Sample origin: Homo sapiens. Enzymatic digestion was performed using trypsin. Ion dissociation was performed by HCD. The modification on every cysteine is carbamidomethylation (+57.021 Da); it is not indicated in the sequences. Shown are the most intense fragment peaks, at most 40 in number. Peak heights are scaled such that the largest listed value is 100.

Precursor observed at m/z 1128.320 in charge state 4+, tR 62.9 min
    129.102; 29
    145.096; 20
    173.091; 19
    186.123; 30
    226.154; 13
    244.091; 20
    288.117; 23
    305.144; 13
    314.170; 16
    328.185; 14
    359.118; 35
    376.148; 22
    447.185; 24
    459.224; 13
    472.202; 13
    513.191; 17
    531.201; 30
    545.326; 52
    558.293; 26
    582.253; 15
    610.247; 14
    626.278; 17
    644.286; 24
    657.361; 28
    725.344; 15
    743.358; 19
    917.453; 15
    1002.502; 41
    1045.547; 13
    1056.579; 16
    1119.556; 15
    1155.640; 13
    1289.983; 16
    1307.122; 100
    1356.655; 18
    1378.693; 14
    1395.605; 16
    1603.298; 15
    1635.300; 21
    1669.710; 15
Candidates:
1. TADQDLVVDVGKPLTM[+15.9949]VVPYDAYPKAEAEWFKENEPLSTK (confidence 0.90)
Mods: oxidation on M16
Calculated mass: 4509.2301 Da
Source protein: Titin (TTN, Q8WZ42)
Species: Homo sapiens
Order taken from the database: T1-A2, Q4-D5, V8-K12, P13-V17, P19-D21, A22-Y23, P24-E29, W30-F31, E33-E35, P36-K40
Annotated peaks: 129.102 y1-H2O; 145.096 a2; 173.091 b2; 186.123 internal GK; 226.154 internal KP; 244.091 internal DQ; 288.117 b3; 314.170 internal VVD; 328.185 internal DLV; 359.118 internal DQD; 376.148 internal PYD; 447.185 internal PYDA; 459.224 internal PLTM[+15.9949]; 472.202 internal DQDL; 513.191 b5-H2O; 531.201 b5; 545.326 y5; 558.293 internal PLTM[+15.9949]V; 610.247 internal PYDAY; 626.278 b6-H2O; 644.286 b6; 657.361 internal PLTM[+15.9949]VV; 725.344 b7-H2O; 743.358 b7; 917.453 y8; 1002.502 y17 2+; 1045.547 y9; 1119.556 y19 2+; 1307.122 y22 2+; 1356.655 y23 2+; 1378.693 y11; 1603.298 y28-CH4SO 2+; 1635.300 y28 2+